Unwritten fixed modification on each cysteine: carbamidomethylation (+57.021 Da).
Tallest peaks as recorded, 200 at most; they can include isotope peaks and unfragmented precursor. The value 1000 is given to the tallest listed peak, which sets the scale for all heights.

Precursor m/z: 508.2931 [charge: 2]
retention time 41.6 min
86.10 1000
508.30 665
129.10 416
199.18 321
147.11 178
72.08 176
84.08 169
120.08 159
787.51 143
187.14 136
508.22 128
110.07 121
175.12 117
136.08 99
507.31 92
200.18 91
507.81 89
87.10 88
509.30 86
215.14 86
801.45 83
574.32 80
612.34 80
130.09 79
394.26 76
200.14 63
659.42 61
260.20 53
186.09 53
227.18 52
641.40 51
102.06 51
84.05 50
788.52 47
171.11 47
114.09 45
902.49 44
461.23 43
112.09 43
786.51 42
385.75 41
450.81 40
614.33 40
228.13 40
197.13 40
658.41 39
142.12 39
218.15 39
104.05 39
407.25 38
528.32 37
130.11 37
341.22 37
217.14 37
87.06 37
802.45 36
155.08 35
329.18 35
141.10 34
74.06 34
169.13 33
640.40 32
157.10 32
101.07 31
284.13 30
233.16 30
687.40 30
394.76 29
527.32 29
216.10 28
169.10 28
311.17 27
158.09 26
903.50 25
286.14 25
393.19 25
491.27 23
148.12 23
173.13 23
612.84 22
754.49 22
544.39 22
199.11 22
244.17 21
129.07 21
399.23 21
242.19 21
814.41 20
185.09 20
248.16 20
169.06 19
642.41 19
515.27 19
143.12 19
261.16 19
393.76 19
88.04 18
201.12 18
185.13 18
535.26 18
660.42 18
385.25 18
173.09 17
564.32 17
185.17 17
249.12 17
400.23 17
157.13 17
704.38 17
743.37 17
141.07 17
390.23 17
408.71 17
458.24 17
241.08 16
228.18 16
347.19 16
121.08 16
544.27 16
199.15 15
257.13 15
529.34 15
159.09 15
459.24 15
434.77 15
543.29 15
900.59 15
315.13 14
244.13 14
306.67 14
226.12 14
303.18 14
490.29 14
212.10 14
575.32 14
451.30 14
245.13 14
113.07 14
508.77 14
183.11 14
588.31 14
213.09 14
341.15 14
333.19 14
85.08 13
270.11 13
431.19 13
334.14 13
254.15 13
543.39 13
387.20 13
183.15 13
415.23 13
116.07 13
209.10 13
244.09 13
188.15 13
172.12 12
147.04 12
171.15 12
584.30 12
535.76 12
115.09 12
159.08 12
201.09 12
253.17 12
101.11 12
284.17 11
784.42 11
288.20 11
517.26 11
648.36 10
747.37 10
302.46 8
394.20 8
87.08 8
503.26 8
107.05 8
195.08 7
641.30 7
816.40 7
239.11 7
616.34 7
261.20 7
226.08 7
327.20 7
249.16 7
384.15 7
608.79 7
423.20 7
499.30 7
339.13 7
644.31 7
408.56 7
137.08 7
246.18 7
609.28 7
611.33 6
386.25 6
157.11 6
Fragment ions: 86.10 Imm-L/I, 129.10 y1-H2O, 147.11 y1, 84.08 Imm-K-NH3, 187.14 a2, 87.10 Imm-L/I iso1, 215.14 b2, 801.45 y7, 574.32 y5, 130.09 y1-NH3, 200.14 y2-H2O, 102.06 Imm-E, 84.05 Imm-E-H2O, 902.49 y8, 461.23 y4, 197.13 b2-H2O, 218.15 y2, 130.11 y1-H2O iso1, 341.22 int NIL, 87.06 Imm-N, 802.45 y7 iso1, 329.18 b3, 74.06 Imm-T, 687.40 y6, 311.17 b3-H2O, 903.50 y8 iso1, 148.12 y1 iso1, 201.12 y2-NH3, 347.19 y3, 315.13 int NEA, 575.32 y5 iso1, 85.08 Imm-K-NH3 iso1, 188.15 a2 iso1, 101.11 Imm-K, 784.42 y7-NH3
Assignment: ITNILNEAK
Posterior probability: 99%
Chemical formula: C44H78N12O15
Mass error: +0.7 ppm
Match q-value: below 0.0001
Measured neutral mass: 1014.572 Da

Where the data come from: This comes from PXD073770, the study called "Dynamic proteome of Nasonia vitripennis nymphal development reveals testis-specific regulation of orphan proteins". Biological source: Nasonia vitripennis. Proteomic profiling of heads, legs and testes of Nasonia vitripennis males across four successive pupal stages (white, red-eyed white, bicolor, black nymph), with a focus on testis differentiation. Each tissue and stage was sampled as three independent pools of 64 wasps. Cleavage enzyme: trypsin. Tandem mass spectra were obtained on Q Exactive HF.